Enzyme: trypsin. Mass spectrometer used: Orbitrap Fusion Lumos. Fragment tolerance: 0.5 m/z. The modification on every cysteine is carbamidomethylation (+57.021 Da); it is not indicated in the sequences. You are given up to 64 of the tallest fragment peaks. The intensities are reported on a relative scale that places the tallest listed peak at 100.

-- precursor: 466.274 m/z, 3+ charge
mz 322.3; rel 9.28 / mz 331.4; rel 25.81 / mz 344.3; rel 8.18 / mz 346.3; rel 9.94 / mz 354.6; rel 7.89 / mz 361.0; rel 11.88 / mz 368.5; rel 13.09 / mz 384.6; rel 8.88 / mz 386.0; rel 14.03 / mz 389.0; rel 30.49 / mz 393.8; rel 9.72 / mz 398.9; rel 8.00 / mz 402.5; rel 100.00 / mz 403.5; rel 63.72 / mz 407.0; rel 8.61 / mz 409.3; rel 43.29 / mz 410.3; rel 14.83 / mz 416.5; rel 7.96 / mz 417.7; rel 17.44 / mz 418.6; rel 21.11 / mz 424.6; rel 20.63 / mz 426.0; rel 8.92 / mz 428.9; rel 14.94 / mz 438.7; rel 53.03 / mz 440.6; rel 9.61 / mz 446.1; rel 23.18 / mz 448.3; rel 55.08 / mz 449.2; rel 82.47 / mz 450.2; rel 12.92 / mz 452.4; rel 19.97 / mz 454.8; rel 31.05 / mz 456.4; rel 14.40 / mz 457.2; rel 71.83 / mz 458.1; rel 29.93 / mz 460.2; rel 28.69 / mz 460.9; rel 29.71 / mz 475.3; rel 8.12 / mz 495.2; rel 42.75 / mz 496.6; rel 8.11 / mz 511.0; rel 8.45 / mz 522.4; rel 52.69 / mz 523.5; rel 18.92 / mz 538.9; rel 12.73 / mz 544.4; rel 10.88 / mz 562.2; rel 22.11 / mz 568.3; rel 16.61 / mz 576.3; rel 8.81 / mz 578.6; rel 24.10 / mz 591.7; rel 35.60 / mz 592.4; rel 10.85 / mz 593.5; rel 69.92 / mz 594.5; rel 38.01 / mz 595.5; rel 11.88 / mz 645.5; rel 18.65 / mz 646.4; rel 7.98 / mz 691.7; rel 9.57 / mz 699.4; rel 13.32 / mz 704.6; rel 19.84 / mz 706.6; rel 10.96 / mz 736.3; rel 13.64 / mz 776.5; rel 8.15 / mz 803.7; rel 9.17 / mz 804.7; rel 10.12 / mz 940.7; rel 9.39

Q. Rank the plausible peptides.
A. LKHQSPIALSFR
Estimated probability: 99%
Could also be: none found

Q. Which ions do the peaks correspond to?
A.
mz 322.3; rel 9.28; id y(2) / mz 331.4; rel 25.81; id ? / mz 344.3; rel 8.18; id ? / mz 346.3; rel 9.94; id b(6)++ / mz 354.6; rel 7.89; id ? / mz 361.0; rel 11.88; id ? / mz 368.5; rel 13.09; id ? / mz 384.6; rel 8.88; id ? / mz 386.0; rel 14.03; id ? / mz 389.0; rel 30.49; id ? / mz 393.8; rel 9.72; id ? / mz 398.9; rel 8.00; id ? / mz 402.5; rel 100.00; id y(7)++ / mz 403.5; rel 63.72; id ? / mz 407.0; rel 8.61; id ? / mz 409.3; rel 43.29; id y(3) / mz 410.3; rel 14.83; id y(3) M+1 / mz 416.5; rel 7.96; id ? / mz 417.7; rel 17.44; id ? / mz 418.6; rel 21.11; id ? / mz 424.6; rel 20.63; id ? / mz 426.0; rel 8.92; id ? / mz 428.9; rel 14.94; id ? / mz 438.7; rel 53.03; id b(8)++ / mz 440.6; rel 9.61; id ? / mz 446.1; rel 23.18; id y(8)++ / mz 448.3; rel 55.08; id ? / mz 449.2; rel 82.47; id ? / mz 450.2; rel 12.92; id ? / mz 452.4; rel 19.97; id ? / mz 454.8; rel 31.05; id ? / mz 456.4; rel 14.40; id ? / mz 457.2; rel 71.83; id ? / mz 458.1; rel 29.93; id ? / mz 460.2; rel 28.69; id ? / mz 460.9; rel 29.71; id ? / mz 475.3; rel 8.12; id ? / mz 495.2; rel 42.75; id b(9)++ / mz 496.6; rel 8.11; id ? / mz 511.0; rel 8.45; id ? / mz 522.4; rel 52.69; id y(4) / mz 523.5; rel 18.92; id y(4) M+1 / mz 538.9; rel 12.73; id ? / mz 544.4; rel 10.88; id ? / mz 562.2; rel 22.11; id ? / mz 568.3; rel 16.61; id ? / mz 576.3; rel 8.81; id b(5)-H2O or y(5)-NH3 / mz 578.6; rel 24.10; id y(10)++ / mz 591.7; rel 35.60; id ? / mz 592.4; rel 10.85; id ? / mz 593.5; rel 69.92; id y(5) / mz 594.5; rel 38.01; id ? / mz 595.5; rel 11.88; id ? / mz 645.5; rel 18.65; id ? / mz 646.4; rel 7.98; id ? / mz 691.7; rel 9.57; id ? / mz 699.4; rel 13.32; id ? / mz 704.6; rel 19.84; id ? / mz 706.6; rel 10.96; id y(6) / mz 736.3; rel 13.64; id ? / mz 776.5; rel 8.15; id ? / mz 803.7; rel 9.17; id y(7) / mz 804.7; rel 10.12; id b(7) / mz 940.7; rel 9.39; id ?

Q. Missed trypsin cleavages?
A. Missed sites: 1, after K2.

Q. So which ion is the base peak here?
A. The peak at m/z 402.5 belongs to y(7)++, i.e. the last 7 residues (PIALSFR), charge 2+.

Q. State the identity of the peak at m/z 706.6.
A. m/z 706.6 is identified as y(6), representing the last 6 residues (IALSFR), charge 1+.